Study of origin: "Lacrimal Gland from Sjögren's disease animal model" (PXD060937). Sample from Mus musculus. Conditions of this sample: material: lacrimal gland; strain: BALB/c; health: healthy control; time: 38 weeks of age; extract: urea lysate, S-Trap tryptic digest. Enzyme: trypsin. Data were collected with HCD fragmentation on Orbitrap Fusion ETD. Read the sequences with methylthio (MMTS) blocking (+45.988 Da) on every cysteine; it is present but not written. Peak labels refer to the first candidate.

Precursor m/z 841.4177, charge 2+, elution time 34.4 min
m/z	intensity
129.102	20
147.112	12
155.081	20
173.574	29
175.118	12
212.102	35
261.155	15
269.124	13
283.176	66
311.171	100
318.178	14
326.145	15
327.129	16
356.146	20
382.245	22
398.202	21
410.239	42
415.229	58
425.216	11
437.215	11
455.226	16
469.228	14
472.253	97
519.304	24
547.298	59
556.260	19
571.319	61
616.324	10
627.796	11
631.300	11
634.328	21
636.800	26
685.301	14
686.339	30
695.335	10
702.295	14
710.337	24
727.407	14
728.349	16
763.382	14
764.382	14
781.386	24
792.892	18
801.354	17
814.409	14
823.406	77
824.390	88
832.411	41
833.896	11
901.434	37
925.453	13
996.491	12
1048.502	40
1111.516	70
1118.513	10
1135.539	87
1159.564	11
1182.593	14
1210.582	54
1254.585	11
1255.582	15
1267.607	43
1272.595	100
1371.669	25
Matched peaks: 147.112 y1, 261.155 y2, 318.178 y3, 415.229 y4, 472.253 y5, 571.319 y6, 686.339 y7, 814.409 y8, 901.434 y9, 1048.502 y10, 1135.539 y11, 1272.595 y12, 636.800 y12 2+, 1371.669 y13, 764.382 y15 2+, 792.892 y16 2+, 155.081 b2, 212.102 b3, 311.171 b4, 410.239 b5, 547.298 b6, 634.328 b7, 996.491 b10, 1111.516 b11, 556.260 b11 2+, 1210.582 b12, 1267.607 b13, 129.102 y1-H2O, 398.202 y4-NH3, 455.226 y5-NH3, 1118.513 y11-NH3, 1254.585 y12-H2O, 1255.582 y12-NH3, 627.796 y12-H2O 2+, 616.324 b7-H2O, 763.382 b8-H2O, 283.176 a4, 382.245 a5, 519.304 a6, 1182.593 a12, 832.411 p-H2O 2+, 269.124 internal PGN, 326.145 internal GPGN
Assignment: PGGVVHSFSQDVGPGNK, 0.99
Chemical formula: C73H112N22O24
Theoretical neutral mass: 1680.8220 Da
Precursor mass error: -0.7 ppm
Explained intensity: 76%
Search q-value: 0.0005
Species: Mus musculus
Measured neutral mass: 1680.821 Da
Order taken from the database: none